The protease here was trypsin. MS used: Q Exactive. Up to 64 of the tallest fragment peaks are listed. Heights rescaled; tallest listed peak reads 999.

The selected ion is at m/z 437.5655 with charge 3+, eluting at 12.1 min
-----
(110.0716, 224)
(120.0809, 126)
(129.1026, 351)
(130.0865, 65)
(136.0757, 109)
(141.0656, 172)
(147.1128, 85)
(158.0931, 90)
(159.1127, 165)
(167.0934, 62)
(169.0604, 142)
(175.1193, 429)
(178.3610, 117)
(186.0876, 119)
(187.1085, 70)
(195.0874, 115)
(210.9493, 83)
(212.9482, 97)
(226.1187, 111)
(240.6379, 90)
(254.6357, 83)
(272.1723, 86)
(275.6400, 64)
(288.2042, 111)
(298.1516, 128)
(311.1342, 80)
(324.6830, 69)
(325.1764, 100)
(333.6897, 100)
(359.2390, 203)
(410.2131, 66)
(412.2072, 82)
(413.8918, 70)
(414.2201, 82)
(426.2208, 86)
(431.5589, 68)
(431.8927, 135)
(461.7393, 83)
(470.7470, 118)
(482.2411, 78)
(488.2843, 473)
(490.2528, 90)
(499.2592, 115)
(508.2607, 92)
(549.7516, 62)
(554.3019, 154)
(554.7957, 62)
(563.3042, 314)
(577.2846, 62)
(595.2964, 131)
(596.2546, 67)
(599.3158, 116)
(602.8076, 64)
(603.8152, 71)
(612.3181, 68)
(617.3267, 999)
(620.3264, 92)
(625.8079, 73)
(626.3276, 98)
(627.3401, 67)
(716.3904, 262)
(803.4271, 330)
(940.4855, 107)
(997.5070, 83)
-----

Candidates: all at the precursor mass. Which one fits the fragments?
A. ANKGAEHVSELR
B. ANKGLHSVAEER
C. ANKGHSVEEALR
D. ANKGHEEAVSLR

C, namely ANKGHSVEEALR.

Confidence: near certain
Peak identities: imm H = 110.0716, a(2) = 158.0931, internal-SV-CO = 159.1127, internal-GH-CO = 167.0934, b(2)-NH3 = 169.0604, y(1) = 175.1193, b(2) = 186.0876, internal-SV = 187.1085, internal-GH = 195.0874, b(5)++ = 254.6357, y(2) = 288.2042, b(6)++ = 298.1516, y(3) = 359.2390, internal-KGHS = 410.2131, b(8)++ = 412.2072, parent-H2O+++ = 431.5589, parent-NH3+++ = 431.8927, y(8)-H2O++ = 461.7393, y(8)++ = 470.7470, y(4) = 488.2843, b(5)-H2O = 490.2528, y(9)++ = 499.2592, b(5) = 508.2607, y(10)-H2O++ = 554.3019, y(10)-NH3++ = 554.7957, y(10)++ = 563.3042, b(6)-H2O = 577.2846, b(6) = 595.2964, y(5)-H2O = 599.3158, y(5) = 617.3267, y(11)++ = 620.3264, y(6) = 716.3904, y(7) = 803.4271, y(8) = 940.4855, y(9) = 997.5070